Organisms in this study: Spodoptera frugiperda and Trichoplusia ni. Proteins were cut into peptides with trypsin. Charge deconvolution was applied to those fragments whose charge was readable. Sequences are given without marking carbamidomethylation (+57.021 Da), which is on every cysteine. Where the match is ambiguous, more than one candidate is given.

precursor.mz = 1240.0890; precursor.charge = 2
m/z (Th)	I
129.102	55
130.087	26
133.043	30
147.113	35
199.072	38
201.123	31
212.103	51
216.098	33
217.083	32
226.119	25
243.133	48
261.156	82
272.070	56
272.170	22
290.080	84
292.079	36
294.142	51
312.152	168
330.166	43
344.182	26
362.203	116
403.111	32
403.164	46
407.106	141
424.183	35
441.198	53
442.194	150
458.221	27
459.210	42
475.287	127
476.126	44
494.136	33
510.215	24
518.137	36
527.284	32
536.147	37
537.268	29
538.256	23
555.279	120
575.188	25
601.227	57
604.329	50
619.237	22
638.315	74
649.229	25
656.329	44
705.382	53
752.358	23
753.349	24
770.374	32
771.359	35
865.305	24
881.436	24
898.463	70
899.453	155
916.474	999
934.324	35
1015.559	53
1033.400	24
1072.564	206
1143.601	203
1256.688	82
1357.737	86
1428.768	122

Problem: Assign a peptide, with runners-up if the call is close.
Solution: ESLECMDSVATLAGVPNTELTNK (confident, 99%)

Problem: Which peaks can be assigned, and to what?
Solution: 147.113 y1+, 261.156 y2+, 362.203 y3+, 475.287 y4+, 604.329 y5+, 705.382 y6+, 916.474 y8+, 1072.564 y10+, 1143.601 y11+, 1256.688 y12+, 1357.737 y13+, 1428.768 y14+, 217.083 b2+, 330.166 b3+, 459.210 b4+, 619.237 b5+, 865.305 b7+, 129.102 y1-H2O+, 130.087 y1-NH3+, 898.463 y8-H2O+, 899.453 y8-NH3+, 199.072 b2-H2O+, 312.152 b3-H2O+, 441.198 b4-H2O+, 601.227 b5-H2O+, 934.324 b8-H2O+, 1033.400 b9-H2O+, 201.123 int. SL, 212.103 int. PN, 216.098 int. NT, 243.133 int. LE, 272.070 int. EC-H2O, 290.080 int. EC, 292.079 int. CM, 344.182 int. TEL, 403.164 int. LEC, 407.106 int. CMD, 442.194 int. PNTE, 494.136 int. CMDS, 536.147 int. ECMD, 555.279 int. PNTEL, 656.329 int. PNTELT, 133.043 imm. C(cam)

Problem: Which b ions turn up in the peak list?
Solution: b2, b3, b4, b5 and b7.

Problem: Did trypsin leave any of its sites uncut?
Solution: No.

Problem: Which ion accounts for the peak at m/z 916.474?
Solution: m/z 916.474 = y8+; the last 8 residues (PNTELTNK), charge 1+.